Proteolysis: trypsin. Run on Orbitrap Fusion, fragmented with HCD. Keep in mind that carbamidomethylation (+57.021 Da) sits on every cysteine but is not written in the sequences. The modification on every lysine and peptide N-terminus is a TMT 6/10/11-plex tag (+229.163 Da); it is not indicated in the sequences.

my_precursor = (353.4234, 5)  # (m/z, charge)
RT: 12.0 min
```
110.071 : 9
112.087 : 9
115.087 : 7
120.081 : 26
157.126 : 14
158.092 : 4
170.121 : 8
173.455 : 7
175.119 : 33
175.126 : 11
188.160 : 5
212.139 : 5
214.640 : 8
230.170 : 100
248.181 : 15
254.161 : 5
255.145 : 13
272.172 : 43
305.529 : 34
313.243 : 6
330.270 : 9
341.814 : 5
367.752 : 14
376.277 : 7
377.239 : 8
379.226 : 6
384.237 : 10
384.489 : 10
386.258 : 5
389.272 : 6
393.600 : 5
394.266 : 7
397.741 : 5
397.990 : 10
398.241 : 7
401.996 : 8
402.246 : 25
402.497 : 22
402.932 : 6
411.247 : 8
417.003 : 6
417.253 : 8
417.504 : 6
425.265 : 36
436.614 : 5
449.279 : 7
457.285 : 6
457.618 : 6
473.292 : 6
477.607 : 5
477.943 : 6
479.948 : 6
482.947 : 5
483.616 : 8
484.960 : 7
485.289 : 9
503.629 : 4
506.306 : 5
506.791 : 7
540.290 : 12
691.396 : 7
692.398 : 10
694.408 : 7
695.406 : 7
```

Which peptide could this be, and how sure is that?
{"FKDKERPR": 0.99}

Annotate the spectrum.
230.17 -> cleaved tag | 272.17 -> y2 | 425.27 -> b3^2+ | 305.53 -> y5^3+ | 175.12 -> y1 | 120.08 -> Imm-F | 367.75 -> b2^2+ | 255.15 -> y2-NH3 | 540.29 -> y4-NH3 | 112.09 -> Imm-R-NH3 | 377.24 -> b1 | 214.64 -> y3^2+ | 411.25 -> y3-NH3 | 449.28 -> y5-NH3^2+ | 506.79 -> y6-NH3^2+ | 402.93 -> b4^3+ | 254.16 -> y2-H2O | 158.09 -> y1-NH3

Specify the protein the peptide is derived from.
Insulin-degrading enzyme (IDE, P14735), residues 424 to 431.

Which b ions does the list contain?
b1, b2, b3 and b4.